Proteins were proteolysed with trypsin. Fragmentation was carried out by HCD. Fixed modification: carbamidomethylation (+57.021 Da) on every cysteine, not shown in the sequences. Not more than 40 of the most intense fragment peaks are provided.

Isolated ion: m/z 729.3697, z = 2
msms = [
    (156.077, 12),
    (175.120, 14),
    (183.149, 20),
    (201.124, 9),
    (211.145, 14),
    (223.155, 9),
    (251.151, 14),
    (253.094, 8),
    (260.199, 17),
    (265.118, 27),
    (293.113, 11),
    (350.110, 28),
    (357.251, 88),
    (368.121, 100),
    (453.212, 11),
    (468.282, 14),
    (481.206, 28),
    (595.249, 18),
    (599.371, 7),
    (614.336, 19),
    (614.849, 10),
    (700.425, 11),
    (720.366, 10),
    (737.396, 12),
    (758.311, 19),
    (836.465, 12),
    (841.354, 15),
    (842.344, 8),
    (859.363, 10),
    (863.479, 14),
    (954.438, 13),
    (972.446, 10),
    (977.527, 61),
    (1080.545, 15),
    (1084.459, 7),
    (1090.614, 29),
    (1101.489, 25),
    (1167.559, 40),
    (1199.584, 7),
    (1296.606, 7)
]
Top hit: DDHINYTLEPLK, probability 0.99
Modifications: none | Elemental formula: C65H100N16O22 | Theoretical neutral mass: 1456.7198 Da | Intensity explained: 81% | Bond coverage: 9 of 11 | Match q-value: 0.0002 | Measured neutral mass: 1456.725 Da | Residues the ladder does not order: L11-K12
Explained peaks:
int PL-CO	183.15
int PL	211.15
int HI-CO	223.16
int HI	251.15
int DH	253.09
y2	260.20
int YT	265.12
b3-H2O	350.11
y3	357.25
b3	368.12
a4	453.21
y4-H2O	468.28
b4	481.21
b5	595.25
y5	599.37
y10^2	614.34
y6	700.43
parent-H2O^2	720.37
b6	758.31
b7-H2O	841.35
b7-NH3	842.34
b7	859.36
y7	863.48
b8-H2O	954.44
b8	972.45
y8	977.53
b9-NH3	1084.46
y9	1090.61
b9	1101.49